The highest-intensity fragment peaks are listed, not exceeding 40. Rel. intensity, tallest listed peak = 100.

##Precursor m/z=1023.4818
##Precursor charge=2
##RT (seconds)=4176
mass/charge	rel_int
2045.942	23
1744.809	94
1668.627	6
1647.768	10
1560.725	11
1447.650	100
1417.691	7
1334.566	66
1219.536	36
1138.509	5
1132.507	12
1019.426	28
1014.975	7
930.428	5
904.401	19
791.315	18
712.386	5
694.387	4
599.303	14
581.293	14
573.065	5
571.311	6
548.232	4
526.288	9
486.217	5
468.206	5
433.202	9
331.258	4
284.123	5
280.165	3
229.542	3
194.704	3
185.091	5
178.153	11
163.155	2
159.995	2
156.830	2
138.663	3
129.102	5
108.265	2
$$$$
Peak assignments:
* 433.202 = y3 +ERE
* 548.232 = y4 +D
* 791.315 = y6 +NE
* 904.401 = y7 +L
* 1019.426 = y8 +D
* 1132.507 = y9 +L
* 1219.536 = y10 +S
* 1334.566 = y11 +D
* 1447.650 = y12 +L
* 1560.725 = y13 +I
* 1647.768 = y14 +S
* 1744.809 = y15 +P
* 930.428 = y16(2+) +D
* 486.217 = b5
* 599.303 = b6 +I
* 712.386 = b7 +L
* 284.123 = b3-H2O
* 468.206 = b5-H2O
* 581.293 = b6-H2O
* 571.311 = a6
* 2045.942 = prec
* 185.091 = PS internal
* 526.288 = PSILD internal
Proposed peptide: VSDPSILDSLDLNEDERE (confident)
Modifications: none; Chemical formula: C84H136N22O37; Bond coverage: 13 of 17; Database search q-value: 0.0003; Source protein: Eukaryotic translation initiation factor 2 subunit 1 (EIF2S1, P68102); Protein's organism: Bos taurus

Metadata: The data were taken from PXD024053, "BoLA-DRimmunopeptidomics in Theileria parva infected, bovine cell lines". Species sampled: Bos taurus. Digestion: none; peptides measured without protease treatment.